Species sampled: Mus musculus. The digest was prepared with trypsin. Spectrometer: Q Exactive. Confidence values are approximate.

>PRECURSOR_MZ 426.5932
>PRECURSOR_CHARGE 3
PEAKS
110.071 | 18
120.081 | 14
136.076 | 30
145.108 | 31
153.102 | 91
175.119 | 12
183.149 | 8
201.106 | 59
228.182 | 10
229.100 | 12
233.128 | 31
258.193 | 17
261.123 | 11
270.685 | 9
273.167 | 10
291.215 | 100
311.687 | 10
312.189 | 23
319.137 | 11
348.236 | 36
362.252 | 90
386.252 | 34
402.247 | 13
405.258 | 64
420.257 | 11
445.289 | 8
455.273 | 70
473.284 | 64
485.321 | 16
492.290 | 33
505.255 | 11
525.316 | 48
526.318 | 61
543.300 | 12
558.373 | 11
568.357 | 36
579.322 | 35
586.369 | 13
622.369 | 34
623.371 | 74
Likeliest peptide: (itraq4)-IQSILSSGGK(itraq4)
Certainty: 99%
Modifications: an iTRAQ 4-plex tag on the N-terminus and an iTRAQ 4-plex tag on K10
Precursor error: -1.3 ppm
Intensity explained: 43%
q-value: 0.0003
Observed mass: 1276.758 Da
Order not shown by the fragments: none
Explained peaks: 145.108 -> cleaved tag | 258.193 -> b1 | 291.215 -> y1 | 348.236 -> y2 | 386.252 -> b2 | 405.258 -> y3 | 445.289 -> a3 | 455.273 -> b3-H2O | 473.284 -> b3 | 492.290 -> y4 | 558.373 -> a4 | 568.357 -> b4-H2O | 579.322 -> y5 | 586.369 -> b4